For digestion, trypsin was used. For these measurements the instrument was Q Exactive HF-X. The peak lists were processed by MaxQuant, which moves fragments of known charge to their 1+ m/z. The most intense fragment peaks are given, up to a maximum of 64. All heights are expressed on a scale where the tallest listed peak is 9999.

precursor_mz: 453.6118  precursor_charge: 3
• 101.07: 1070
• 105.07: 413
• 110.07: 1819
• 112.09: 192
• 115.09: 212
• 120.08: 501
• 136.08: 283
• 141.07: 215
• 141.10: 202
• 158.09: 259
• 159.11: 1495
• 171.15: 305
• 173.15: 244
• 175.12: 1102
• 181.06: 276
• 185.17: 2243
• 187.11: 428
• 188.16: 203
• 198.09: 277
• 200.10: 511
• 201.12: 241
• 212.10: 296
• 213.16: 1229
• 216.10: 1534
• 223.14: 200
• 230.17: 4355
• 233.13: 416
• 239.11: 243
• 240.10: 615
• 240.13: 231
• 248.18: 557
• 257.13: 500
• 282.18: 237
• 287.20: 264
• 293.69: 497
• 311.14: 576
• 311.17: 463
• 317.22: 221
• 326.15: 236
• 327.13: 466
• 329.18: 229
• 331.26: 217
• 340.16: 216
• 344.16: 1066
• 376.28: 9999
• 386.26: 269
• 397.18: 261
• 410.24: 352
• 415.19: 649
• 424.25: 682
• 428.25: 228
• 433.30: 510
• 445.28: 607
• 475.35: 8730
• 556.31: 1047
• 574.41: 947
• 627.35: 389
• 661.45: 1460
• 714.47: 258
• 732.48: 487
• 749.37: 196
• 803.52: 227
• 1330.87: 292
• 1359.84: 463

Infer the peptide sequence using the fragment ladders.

The precursor at m/z 453.6118 with charge 3+ has a neutral mass of 1357.814 Da.

The y series is read from the C-terminus and starts from water plus a proton (19.018):
y1 376.28: +357.26 = K(+229.16)
y2 475.35: +99.07 = V
y3 574.41: +99.06 = V
y4 661.45: +87.04 = S
y5 732.48: +71.03 = A
y6 803.52: +71.04 = A
Remaining mass between the last y ion and MH+: 555.30 = a gap, left open

From the N-terminus, the b series, with one proton (1.007) as its origin:
b2 213.16: +212.15 = a gap (could be L/I + V, in either order)
b4 428.25: +215.09 = a gap (could be N + T, or Q + S, in either order)
b5 556.31: +128.06 = Q
b6 627.35: +71.04 = A

These singly charged ions give only part of the sequence: [gap 212.15][gap 215.09]QAASVVK[TMT6plex].

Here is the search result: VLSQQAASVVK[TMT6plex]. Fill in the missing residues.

212.15 Da is VL, whose residues add up to 212.152.
215.09 Da is SQ, whose residues add up to 215.091.
Calculated mass 1357.813 Da; observed 1357.814 Da.

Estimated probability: 0.99
Interpreted peaks: 376.28 [y1], 475.35 [y2], 230.17 [whole tag], 185.17 [a2], 216.10 [SQ internal], 159.11 [SV-CO internal], 661.45 [y4], 213.16 [b2], 101.07 [Imm-Q], 344.16 [SQQ internal], 556.31 [b5], 574.41 [y3], 415.19 [SQQA internal], 200.10 [QA internal], 257.13 [QQ internal], 732.48 [y5], 311.17 [LSQ-H2O internal], 187.11 [SV internal], 627.35 [b6], 410.24 [b4-H2O], 198.09 [SQ-H2O internal], 714.47 [y5-H2O], 201.12 [LS internal], 282.18 [b3-H2O], 326.15 [SQQ-H2O internal], 329.18 [LSQ internal], 428.25 [b4], 803.52 [y6]